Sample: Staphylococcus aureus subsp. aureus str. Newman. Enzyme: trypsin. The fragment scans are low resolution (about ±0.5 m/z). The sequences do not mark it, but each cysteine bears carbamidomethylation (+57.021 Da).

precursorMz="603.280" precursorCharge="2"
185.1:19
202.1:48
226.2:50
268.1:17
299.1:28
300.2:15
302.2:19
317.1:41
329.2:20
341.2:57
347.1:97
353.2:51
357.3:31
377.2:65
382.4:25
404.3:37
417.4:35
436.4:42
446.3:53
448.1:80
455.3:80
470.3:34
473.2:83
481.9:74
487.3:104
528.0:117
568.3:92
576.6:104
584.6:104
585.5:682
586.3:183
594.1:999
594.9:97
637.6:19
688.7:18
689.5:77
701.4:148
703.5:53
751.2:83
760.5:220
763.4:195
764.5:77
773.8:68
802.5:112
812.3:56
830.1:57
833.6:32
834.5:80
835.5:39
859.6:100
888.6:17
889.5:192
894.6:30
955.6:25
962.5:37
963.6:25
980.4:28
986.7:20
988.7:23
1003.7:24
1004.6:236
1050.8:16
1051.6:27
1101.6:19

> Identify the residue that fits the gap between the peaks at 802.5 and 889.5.
The distance between the peaks is 87.0, which fits the residue mass of serine (S), 87.0.

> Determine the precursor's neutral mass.
The calculation (m/z − 1.00728) × 2 returns 1204.545 Da.

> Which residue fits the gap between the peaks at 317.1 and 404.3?
The observed gap, 87.2, agrees with the residue mass of serine (S), 87.0.

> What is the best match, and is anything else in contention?
1) NSDSTVFNDAK[Label:13C(6)15N(2)]: 99%

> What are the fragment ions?
y(2) = 226.2, y(3) = 341.2, y(4) = 455.3, y(6) = 701.4, y(7) = 802.5, y(8) = 889.5, y(9) = 1004.6, b(2) = 202.1, b(3) = 317.1, b(4) = 404.3, b(9) = 980.4, b(10) = 1051.6, b(2)-17 = 185.1, b(3)-18 = 299.1, b(5)-18 = 487.3, b(9)-18 = 962.5, parent-18(2+) = 594.1, b(9)-18 M+1 = 963.6

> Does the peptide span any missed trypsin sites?
No.

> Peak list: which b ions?
b2, b3, b4, b9 and b10.

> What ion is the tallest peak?
The identity of the m/z 594.1 peak is parent-18(2+): the whole peptide after loss of water.